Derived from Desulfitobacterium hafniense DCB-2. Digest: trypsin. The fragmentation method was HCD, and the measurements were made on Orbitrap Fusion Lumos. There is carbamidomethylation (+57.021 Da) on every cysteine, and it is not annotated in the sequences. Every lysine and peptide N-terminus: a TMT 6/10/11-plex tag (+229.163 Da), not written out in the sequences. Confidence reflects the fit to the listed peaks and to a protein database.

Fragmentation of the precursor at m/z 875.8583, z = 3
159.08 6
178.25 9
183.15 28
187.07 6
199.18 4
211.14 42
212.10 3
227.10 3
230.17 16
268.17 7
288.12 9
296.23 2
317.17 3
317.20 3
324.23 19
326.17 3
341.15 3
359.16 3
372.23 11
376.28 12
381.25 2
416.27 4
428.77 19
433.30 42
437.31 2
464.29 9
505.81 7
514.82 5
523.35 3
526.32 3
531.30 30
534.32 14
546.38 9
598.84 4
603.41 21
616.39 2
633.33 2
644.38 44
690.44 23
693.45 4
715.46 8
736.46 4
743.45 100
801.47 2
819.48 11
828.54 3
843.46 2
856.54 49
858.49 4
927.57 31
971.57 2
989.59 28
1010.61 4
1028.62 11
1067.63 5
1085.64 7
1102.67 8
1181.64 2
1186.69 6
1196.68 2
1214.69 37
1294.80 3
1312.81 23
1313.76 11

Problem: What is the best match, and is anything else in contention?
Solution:
1. SVDLVLATGEVPLIIGESGIGK (secure)

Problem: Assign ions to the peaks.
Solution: 159.08 is TG internal, 183.15 is PL-CO internal, 187.07 is GE internal, 211.14 is PL internal, 230.17 is whole tag, 288.12 is TGE internal, 317.20 is b1, 324.23 is PLI internal, 326.17 is EVP internal, 359.16 is ATGE internal, 376.28 is y1, 416.27 is b2, 433.30 is y2, 437.31 is PLII internal, 531.30 is b3, 546.38 is y3, 603.41 is y4, 616.39 is a4, 644.38 is b4, 690.44 is y5, 715.46 is a5, 743.45 is b5, 801.47 is y6-H2O, 819.48 is y6, 828.54 is a6, 856.54 is b6, 858.49 is y7-H2O, 927.57 is b7, 971.57 is y8-H2O, 989.59 is y8, 1010.61 is b8-H2O, 1028.62 is b8, 1067.63 is b9-H2O, 1085.64 is b9, 1102.67 is y9, 1186.69 is a10, 1196.68 is b10-H2O, 1214.69 is b10, 1294.80 is y11-H2O, 1312.81 is y11, 1313.76 is b11

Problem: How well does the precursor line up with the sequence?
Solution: From the calculated m/z, 875.8541, an error of +4.7 ppm follows.